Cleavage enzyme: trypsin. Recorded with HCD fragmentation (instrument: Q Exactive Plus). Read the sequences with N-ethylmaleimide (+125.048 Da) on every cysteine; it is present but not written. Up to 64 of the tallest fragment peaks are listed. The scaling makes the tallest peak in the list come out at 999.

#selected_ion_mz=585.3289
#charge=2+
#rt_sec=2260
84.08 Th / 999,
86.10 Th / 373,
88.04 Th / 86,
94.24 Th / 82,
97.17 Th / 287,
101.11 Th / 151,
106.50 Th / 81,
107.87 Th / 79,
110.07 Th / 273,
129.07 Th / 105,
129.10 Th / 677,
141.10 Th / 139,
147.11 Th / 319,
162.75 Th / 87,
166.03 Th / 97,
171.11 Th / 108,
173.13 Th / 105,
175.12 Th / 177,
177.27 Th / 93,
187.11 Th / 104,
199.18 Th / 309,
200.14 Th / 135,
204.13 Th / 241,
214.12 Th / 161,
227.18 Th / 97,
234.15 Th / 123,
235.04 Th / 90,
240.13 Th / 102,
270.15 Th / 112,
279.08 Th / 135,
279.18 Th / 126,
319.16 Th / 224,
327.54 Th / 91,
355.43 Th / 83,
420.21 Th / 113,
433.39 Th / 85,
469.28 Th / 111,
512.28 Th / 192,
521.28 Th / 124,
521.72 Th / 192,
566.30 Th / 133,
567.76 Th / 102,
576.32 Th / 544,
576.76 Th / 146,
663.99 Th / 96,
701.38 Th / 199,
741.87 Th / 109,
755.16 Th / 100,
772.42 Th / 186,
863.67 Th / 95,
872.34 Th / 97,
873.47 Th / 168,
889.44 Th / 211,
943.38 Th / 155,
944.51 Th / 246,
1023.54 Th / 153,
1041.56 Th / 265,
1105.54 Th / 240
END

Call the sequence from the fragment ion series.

The precursor, m/z 585.3289 with charge state 2+, has neutral mass 1168.643 Da.

Take water plus a proton (19.018) as the start and read the y series from the C-terminus:
y1 147.11: +128.09 = K
y2 204.13: +57.02 = G
y3 319.16: +115.03 = maybe D
y4 420.21: +101.05 = T
y 701.38: +281.17 = an unread stretch
y 772.42: +71.04 = A
y 873.47: +101.05 = T
y 944.51: +71.04 = A
y 1041.56: +97.05 = P
Difference between MH+ and the last y ion: 128.09 = K

b series (read from the N-terminus; start 1.007, a proton):
b 469.28: +468.27 = an unread stretch
b 1023.54: +554.26 = an unread stretch
(MH+ - H2O) less the final b ion: 128.10 = K

So far the sequence reads KPATA<gap 281.17>T<gap 115.03>GK, with masses in place of the unread parts.

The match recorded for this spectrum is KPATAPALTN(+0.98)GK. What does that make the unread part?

281.17: PAL, 281.174 by calculation
115.03: N(+0.98), 115.027 by calculation
Total: 1168.645 Da calculated, 1168.643 Da from the precursor.

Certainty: very high
Fragment assignments: [(147.11, "y1"), (204.13, "y2"), (319.16, "y3"), (420.21, "y4"), (701.38, "y7"), (772.42, "y8"), (873.47, "y9"), (944.51, "y10"), (1041.56, "y11"), (521.28, "y11 2+"), (469.28, "b5"), (1023.54, "b11"), (512.28, "b11 2+"), (129.10, "y1-H2O"), (187.11, "y2-NH3"), (279.18, "b3-H2O"), (101.11, "a1"), (576.32, "p-H2O 2+"), (240.13, "APA internal"), (270.15, "PAT internal"), (84.08, "imm K-NH3"), (86.10, "imm L/I")]